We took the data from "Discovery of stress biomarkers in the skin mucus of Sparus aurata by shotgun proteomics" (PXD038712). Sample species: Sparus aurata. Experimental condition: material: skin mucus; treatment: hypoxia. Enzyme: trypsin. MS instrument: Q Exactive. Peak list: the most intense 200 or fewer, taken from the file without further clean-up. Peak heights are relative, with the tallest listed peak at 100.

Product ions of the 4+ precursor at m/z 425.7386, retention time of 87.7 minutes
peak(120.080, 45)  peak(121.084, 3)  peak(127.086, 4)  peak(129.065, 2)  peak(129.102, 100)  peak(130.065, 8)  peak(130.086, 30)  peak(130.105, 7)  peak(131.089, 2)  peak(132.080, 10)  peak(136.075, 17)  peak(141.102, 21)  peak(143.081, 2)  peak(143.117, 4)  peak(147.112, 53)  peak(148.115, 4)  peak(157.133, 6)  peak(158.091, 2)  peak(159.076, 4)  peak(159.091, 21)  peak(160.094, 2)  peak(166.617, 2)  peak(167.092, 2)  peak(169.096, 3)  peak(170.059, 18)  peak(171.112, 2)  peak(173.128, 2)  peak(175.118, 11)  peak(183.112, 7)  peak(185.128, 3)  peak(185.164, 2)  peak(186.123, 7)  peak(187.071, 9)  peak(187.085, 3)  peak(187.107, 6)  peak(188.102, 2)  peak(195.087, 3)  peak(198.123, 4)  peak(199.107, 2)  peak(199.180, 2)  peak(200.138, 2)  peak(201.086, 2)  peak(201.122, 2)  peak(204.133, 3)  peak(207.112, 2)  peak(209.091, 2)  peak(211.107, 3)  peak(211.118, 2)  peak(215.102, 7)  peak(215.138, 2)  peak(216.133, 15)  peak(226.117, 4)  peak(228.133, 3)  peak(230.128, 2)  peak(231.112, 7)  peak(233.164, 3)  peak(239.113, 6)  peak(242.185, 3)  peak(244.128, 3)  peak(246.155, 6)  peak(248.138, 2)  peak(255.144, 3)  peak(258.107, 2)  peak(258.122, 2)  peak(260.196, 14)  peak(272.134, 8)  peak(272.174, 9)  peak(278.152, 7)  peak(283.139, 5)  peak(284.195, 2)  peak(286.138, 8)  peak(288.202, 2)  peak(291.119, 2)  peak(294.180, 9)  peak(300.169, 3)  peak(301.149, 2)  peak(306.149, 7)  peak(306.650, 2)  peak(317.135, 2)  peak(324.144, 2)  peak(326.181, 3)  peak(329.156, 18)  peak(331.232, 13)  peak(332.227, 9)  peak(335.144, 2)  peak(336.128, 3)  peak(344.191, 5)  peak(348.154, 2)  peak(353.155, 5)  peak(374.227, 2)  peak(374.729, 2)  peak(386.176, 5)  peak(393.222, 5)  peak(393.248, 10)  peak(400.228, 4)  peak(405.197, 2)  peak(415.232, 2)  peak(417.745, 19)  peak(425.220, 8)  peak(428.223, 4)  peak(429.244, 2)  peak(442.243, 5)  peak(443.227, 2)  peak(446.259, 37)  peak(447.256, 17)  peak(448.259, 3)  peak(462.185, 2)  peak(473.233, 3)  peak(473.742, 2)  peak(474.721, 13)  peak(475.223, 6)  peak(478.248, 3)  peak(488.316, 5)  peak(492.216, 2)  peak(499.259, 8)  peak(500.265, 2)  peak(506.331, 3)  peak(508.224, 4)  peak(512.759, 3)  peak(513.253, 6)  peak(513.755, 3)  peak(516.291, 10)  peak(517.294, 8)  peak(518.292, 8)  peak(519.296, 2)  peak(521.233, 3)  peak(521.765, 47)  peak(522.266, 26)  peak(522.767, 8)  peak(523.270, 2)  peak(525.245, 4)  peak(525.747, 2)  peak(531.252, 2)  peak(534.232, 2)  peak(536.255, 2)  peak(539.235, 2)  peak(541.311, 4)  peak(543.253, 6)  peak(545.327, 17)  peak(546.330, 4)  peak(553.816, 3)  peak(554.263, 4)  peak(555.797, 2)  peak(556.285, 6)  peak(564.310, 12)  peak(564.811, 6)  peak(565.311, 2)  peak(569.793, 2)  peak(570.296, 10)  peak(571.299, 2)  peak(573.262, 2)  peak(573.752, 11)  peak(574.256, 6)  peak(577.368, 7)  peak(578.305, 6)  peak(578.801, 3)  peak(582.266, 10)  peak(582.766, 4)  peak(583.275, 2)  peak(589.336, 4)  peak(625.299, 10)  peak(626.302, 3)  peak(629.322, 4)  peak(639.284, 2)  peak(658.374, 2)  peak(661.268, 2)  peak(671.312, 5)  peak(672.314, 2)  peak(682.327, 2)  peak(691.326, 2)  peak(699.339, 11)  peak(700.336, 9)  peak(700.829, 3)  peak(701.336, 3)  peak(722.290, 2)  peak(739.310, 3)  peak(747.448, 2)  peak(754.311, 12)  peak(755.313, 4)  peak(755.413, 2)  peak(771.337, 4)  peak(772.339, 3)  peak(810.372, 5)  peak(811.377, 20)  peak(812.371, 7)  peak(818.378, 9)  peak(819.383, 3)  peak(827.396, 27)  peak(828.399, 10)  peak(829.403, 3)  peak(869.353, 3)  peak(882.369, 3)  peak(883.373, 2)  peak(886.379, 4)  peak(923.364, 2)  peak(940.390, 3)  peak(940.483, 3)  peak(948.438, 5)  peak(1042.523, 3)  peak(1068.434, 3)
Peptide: SKQEALRNDLVDALK [99%]
Modified residues: none
Chemical formula: C72H126N22O25
Error: -0.7 ppm
Bonds covered: 9 of 14
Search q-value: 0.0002
From protein: F-actin-capping protein subunit beta (CAPZB, A0A671TJJ0)
Protein positions: 261-275
Organism: Sparus aurata
Marked peaks: y1-H2O = 129.102; y1 = 147.112; b9++ = 521.765; y4 = 446.259; y1-NH3 = 130.086; b9++ isotope = 522.266; y5 = 545.327; b2 = 216.133; y2 = 260.196; y3 = 331.232; internal LRND = 499.259; b9++ 2nd isotope = 522.767; internal VDA = 286.138; y1-H2O isotope = 130.105; b9-NH3++ = 513.253; b10++ = 578.305; internal RND = 386.176; b3 = 344.191; y5 isotope = 546.330; b2-H2O = 198.123; y1 isotope = 148.115; b9-H2O++ = 512.759; b9 = 1042.523; b9-NH3++ isotope = 513.755; b4 = 473.233; y2-H2O = 242.185; b3-H2O = 326.181; b10-NH3++ = 569.793; y1-NH3 isotope = 131.089; b2-NH3 = 199.107; internal LRND isotope = 500.265; b9++ 3rd isotope = 523.270